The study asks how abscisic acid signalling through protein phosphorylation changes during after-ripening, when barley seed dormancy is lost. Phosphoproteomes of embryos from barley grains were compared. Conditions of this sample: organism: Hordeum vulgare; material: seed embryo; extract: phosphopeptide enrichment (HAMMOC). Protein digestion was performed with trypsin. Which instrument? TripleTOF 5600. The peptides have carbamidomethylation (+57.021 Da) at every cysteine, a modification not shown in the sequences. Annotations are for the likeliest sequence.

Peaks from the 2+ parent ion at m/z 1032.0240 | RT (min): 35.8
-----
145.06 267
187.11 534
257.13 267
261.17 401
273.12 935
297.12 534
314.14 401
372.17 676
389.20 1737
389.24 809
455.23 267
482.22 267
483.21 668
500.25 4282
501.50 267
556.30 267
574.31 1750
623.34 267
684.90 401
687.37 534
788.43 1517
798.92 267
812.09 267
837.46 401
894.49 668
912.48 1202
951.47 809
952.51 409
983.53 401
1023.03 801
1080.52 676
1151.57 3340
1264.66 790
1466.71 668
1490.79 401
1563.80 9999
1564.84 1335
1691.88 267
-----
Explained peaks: 145.06 is int SG, 187.11 is b2, 257.13 is int QQ, 273.12 is int SGQ, 455.23 is int QQPT, 500.25 is b5, 687.37 is y7, 788.43 is y8, 894.49 is b9-H2O, 912.48 is b9, 983.53 is b10, 1023.03 is parent-H2O^2, 1080.52 is y10, 1151.57 is y11, 1264.66 is y12, 1563.80 is y15, 1691.88 is y16
Best match: VSGQQPTTLAEYTLGQGANK
Posterior probability: 90%
Alternative assignments: none close
Formula: C88H143N25O32
Theoretical neutral mass: 2062.0331 Da
Matched intensity: 67%
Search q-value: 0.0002